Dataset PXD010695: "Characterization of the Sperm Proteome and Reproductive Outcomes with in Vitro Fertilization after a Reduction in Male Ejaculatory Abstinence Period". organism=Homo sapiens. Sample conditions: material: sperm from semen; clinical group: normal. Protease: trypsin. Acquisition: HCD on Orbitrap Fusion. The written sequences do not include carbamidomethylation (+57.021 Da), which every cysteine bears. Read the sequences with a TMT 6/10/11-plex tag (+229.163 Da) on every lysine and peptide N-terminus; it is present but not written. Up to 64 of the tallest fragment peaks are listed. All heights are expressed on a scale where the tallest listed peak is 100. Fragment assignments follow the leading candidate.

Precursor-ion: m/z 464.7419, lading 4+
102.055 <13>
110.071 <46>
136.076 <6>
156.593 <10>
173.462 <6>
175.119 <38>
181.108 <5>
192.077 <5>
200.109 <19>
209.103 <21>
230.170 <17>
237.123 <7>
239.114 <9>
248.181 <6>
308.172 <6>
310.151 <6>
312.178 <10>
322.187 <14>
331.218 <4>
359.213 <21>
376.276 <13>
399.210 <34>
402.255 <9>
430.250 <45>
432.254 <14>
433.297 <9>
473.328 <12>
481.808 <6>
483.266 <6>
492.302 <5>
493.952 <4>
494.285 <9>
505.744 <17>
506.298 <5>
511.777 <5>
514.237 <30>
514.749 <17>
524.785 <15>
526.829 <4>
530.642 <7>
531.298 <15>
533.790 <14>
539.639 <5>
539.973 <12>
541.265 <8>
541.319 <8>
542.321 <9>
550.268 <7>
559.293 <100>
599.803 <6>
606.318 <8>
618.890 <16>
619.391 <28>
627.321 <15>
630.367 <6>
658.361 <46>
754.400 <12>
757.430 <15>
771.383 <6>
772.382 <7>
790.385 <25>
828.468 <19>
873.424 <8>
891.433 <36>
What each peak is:
ion	m/z
y1	175.119
y2	312.178
y2(2+)	156.593
y3	399.210
y3(2+)	200.109
y4	514.237
y5	627.321
y6	790.385
y7	891.433
y8(2+)	514.749
y9(2+)	550.268
y10(2+)	599.803
b1	359.213
b2	430.250
b3	559.293
b4	658.361
b5	757.430
b6	828.468
b7(2+)	483.266
b8(2+)	533.790
y7-H2O	873.424
y8-H2O(2+)	505.744
y9-H2O(2+)	541.265
b8-H2O(2+)	524.785
b9-H2O(2+)	606.318
a1	331.218
a2	402.255
a3	531.298
a4	630.367
internal AH-CO	181.108
internal AH	209.103
internal HT	239.114
internal VAH	308.172
internal AHT	310.151
Imm-E	102.055
Imm-H	110.071
Imm-Y	136.076
tag ion	230.170
Peptide candidates:
#1 EAEVVAHTYLDSHR (secure, 99%)
Mods: only the fixed ones
Matched intensity: 76%
Bonds covered: 13 of 13
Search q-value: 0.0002
From protein: Cilia- and flagella-associated protein 161 (CFAP161, Q6P656)
Location: 243-256
Neutral mass: 1854.938 Da